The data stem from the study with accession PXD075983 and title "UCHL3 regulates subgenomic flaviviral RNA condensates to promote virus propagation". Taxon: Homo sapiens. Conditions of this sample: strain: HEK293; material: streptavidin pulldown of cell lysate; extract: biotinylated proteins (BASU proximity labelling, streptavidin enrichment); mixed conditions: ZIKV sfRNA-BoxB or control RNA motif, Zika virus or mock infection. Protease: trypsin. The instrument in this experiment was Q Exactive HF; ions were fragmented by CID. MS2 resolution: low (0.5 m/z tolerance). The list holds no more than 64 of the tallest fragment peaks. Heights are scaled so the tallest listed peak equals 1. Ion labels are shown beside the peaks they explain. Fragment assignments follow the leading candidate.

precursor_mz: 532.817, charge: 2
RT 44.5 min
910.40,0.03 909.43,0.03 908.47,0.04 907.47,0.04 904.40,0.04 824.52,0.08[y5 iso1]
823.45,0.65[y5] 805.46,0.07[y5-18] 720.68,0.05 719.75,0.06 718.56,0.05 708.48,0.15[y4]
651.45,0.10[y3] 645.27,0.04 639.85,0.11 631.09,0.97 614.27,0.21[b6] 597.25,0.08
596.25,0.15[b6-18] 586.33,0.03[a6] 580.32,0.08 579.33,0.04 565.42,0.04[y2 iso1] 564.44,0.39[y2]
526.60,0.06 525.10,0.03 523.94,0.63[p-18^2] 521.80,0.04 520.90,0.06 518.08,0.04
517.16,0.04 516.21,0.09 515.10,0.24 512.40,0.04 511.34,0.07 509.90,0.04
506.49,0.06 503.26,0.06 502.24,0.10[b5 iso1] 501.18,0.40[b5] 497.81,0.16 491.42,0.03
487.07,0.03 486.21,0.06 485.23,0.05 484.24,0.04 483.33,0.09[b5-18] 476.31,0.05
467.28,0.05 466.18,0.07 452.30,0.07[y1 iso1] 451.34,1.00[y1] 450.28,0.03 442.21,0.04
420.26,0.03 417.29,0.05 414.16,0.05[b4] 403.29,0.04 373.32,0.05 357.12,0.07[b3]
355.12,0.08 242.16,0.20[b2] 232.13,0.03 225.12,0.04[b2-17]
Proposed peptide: LQDGSIK[TMTpro]
Confidence: very strong
PTMs: a TMTpro tag on K7 | Formula: C40[13C]7H82N10[15N]2O15 | Calculated monoisotopic mass: 1063.6198 Da | Explained intensity: 57% | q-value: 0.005 | Order taken from the database: L1-Q2